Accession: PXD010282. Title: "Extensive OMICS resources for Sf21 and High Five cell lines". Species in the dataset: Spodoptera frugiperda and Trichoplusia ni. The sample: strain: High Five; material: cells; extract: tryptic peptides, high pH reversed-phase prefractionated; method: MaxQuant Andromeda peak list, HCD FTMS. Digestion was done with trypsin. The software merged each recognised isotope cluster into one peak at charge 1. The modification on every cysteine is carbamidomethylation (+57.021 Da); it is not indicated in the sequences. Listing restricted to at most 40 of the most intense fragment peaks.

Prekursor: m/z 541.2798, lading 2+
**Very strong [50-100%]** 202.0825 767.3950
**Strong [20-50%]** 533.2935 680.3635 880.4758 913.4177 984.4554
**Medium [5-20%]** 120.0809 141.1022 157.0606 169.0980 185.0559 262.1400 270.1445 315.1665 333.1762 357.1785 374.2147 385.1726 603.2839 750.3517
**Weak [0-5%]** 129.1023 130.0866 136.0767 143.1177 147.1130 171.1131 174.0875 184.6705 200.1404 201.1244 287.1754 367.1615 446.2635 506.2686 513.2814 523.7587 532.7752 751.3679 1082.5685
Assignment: SNISFSLADK 99%
Error: -0.1 ppm
Precursor neutral mass: 1080.545 Da
Explained peaks: 147.11 -> y1; 262.14 -> y2; 333.18 -> y3; 446.26 -> y4; 533.29 -> y5; 680.36 -> y6; 767.40 -> y7; 880.48 -> y8; 202.08 -> b2; 315.17 -> b3; 129.10 -> y1-H2O; 130.09 -> y1-NH3; 185.06 -> b2-NH3; 385.17 -> b4-NH3; 174.09 -> a2; 287.18 -> a3; 201.12 -> int IS; 120.08 -> F immonium